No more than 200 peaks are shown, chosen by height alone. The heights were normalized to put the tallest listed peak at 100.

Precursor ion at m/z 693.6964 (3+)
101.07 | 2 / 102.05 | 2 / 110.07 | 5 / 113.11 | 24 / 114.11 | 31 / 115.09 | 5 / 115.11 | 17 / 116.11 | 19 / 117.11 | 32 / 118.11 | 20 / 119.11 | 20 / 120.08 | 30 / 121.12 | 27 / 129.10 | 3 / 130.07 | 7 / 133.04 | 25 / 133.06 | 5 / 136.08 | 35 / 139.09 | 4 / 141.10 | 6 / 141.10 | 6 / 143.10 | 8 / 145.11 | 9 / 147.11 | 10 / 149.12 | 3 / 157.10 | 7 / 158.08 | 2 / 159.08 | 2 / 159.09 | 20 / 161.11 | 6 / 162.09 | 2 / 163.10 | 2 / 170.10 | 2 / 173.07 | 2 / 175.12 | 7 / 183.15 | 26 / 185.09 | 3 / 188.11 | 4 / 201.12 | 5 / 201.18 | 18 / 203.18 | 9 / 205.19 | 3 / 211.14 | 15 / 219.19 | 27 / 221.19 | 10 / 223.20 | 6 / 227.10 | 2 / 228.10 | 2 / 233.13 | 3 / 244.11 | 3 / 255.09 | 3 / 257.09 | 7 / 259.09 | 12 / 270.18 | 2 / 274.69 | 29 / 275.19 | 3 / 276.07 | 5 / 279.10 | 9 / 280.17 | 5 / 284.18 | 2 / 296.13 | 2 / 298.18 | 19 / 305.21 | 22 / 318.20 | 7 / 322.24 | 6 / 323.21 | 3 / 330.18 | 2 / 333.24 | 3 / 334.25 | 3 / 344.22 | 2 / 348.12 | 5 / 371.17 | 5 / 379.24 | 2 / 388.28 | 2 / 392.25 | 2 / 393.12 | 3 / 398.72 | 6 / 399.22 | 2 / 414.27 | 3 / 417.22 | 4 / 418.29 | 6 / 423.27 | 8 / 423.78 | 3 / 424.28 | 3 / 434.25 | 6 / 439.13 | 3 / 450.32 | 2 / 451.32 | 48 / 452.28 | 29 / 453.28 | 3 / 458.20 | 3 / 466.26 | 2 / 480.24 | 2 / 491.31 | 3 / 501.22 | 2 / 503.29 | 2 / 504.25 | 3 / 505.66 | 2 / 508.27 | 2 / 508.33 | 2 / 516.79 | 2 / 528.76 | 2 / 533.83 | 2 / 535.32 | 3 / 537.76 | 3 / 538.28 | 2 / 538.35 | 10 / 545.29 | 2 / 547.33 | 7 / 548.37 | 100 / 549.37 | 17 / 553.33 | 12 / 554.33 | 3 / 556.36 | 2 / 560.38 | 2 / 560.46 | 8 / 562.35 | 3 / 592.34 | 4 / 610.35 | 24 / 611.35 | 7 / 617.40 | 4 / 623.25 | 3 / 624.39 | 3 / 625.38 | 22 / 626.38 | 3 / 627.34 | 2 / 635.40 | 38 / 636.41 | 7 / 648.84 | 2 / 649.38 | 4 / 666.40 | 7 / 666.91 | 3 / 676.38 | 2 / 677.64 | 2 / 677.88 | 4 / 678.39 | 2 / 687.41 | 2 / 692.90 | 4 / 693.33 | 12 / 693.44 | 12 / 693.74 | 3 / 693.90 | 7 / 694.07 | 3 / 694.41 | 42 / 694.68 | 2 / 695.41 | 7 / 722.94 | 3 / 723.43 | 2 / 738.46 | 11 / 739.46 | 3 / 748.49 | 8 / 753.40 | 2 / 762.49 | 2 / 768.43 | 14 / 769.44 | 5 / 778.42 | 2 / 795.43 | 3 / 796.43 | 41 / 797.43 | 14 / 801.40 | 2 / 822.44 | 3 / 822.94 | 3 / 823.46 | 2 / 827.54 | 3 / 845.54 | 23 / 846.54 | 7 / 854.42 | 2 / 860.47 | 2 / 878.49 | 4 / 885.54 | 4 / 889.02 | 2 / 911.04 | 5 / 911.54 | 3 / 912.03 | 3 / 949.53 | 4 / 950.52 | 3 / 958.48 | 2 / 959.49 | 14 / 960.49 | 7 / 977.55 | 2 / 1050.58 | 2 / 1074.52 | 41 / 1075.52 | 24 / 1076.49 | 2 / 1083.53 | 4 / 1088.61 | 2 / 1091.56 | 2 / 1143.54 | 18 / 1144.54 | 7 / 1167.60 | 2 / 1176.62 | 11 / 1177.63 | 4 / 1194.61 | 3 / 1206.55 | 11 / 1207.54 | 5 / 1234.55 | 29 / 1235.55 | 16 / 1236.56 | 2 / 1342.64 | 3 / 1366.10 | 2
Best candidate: [+304.2054]-FTGWYDC[+57.0215]PLSPK[+304.2054] - 99%
PTMs: an iTRAQ 8-plex tag on the N-terminus, carbamidomethylation on C7 and an iTRAQ 8-plex tag on K12 | Bonds covered: 11 of 11 | Species: Phaeodactylum tricornutum | Residues whose order the peaks leave open: none
Peak assignments: y1 = 451.32, y2 = 548.37, y2++ = 274.69, y3 = 635.40, y3++ = 318.20, y4 = 748.49, y5 = 845.54, y5++ = 423.27, y6++ = 503.29, b1 = 452.28, b2 = 553.33, b3 = 610.35, b4 = 796.43, b5 = 959.49, b6 = 1074.52, b7 = 1234.55, y3-H2O = 617.40, y5-H2O++ = 414.27, b2-H2O = 535.32, b3-H2O = 592.34, b4-H2O = 778.42, a4 = 768.43, a7 = 1206.55, int SP-CO = 157.10, int TG = 159.08, int PL-CO = 183.15, int SP = 185.09, int LS = 201.12, int PL = 211.14, int DC[+57.0215] = 276.07, int YD = 279.10, int PLS-H2O = 280.17, int PLS = 298.18, int C[+57.0215]PL = 371.17, int YDC[+57.0215] = 439.13, int C[+57.0215]PLS = 458.20, Imm-C(cam) = 133.04, Imm-Y = 136.08, Imm-W = 159.09, cleaved tag = 305.21, reporter = 113.11, reporter = 114.11, reporter = 115.11, reporter = 116.11, reporter = 117.11, reporter = 118.11, reporter = 119.11, reporter = 121.12, y2++ 13C = 275.19, y5++ 13C = 423.78, y5++ 13C2 = 424.28, b1 13C = 453.28, y2 13C = 549.37, b2 13C = 554.33, b3 13C = 611.35, y3 13C = 636.41, a4 13C = 769.44, b4 13C = 797.43, y5 13C = 846.54, b5 13C = 960.49, b6 13C = 1075.52, b7 13C = 1235.55, b7 13C2 = 1236.56

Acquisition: Sampled organism(s): Phaeodactylum tricornutum. Experimental condition: material: cells. Peptides were generated by digestion with trypsin. Spectra were acquired on LTQ Orbitrap Velos.